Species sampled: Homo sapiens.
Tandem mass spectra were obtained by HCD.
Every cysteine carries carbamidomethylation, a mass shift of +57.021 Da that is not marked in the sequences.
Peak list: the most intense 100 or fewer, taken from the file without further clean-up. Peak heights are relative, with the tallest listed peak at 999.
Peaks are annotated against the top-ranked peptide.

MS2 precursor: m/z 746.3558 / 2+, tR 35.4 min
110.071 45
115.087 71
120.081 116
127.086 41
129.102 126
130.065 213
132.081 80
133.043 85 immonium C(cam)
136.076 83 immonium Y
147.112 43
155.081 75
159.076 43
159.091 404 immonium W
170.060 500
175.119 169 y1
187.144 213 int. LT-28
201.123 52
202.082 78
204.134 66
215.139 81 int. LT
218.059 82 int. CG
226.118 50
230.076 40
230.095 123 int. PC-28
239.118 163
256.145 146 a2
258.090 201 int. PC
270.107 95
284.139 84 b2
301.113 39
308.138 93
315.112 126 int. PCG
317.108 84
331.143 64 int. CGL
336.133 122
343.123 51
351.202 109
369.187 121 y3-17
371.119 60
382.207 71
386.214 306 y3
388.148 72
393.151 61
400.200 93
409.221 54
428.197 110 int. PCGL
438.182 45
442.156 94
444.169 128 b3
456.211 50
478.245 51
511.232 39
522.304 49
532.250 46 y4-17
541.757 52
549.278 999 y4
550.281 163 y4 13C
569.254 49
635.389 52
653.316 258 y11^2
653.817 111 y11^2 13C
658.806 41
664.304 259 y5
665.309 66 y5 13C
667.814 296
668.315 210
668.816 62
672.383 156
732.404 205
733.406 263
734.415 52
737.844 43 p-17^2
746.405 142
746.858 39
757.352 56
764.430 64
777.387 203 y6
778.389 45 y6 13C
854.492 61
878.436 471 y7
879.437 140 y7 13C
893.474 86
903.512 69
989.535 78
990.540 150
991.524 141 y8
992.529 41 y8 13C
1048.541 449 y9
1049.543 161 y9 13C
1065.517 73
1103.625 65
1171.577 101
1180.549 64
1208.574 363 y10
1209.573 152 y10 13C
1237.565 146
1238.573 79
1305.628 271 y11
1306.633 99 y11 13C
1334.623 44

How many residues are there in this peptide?
Residue count: 12.

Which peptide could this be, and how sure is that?
WPCGLTIDYPNR - 99%

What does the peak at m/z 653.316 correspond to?
mz=653.316; ion=y11^2; description=the last 11 residues (PCGLTIDYPNR), charge 2+

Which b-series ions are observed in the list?
b2 and b3.